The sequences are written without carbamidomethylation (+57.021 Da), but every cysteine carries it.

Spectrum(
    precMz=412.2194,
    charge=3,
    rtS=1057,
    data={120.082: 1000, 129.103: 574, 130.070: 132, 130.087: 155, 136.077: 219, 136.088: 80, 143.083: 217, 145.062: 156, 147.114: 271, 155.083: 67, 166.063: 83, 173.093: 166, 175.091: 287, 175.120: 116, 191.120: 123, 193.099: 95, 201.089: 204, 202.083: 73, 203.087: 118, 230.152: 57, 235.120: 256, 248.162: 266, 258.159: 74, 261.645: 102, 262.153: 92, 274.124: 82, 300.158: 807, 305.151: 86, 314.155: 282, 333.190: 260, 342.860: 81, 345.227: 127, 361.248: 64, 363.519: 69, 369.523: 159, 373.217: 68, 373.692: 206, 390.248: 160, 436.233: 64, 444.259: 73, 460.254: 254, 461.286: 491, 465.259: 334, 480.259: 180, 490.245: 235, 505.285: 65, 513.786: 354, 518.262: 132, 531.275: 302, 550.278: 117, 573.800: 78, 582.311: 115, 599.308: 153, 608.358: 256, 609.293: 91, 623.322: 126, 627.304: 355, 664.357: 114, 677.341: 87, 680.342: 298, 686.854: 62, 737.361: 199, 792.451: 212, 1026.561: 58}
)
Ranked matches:
#1 AFRDHFASRK - secure
Modifications: none | Precursor error: -0.3 ppm | Intensity explained: 37% | Bonds covered: 6 of 9 | Species: Trichoplusia ni | Residues the ladder does not order: F2-D4, S8-R9
Labelled peaks: 120.08 -> immonium F | 129.10 -> y(1)-H2O | 130.09 -> y(1)-NH3 | 147.11 -> y(1) | 191.12 -> a(2) | 305.15 -> b(5)-H2O++ | 314.16 -> b(5)++ | 390.25 -> y(3) | 444.26 -> y(4)-NH3 | 461.29 -> y(4) | 490.25 -> b(4) | 573.80 -> y(9)-NH3++ | 582.31 -> y(9)++ | 599.31 -> a(5) | 608.36 -> y(5) | 609.29 -> b(5)-H2O | 627.30 -> b(5)

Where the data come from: Taxon: Trichoplusia ni. Conditions of this sample: strain: High Five cells; material: purified recombinant human UBR4/KCMF1/CALM1 complex with copurified insect proteins; extract: HisTrap affinity and size-exclusion purification. Enzyme: trypsin. Acquisition: HCD on Orbitrap Exploris 480.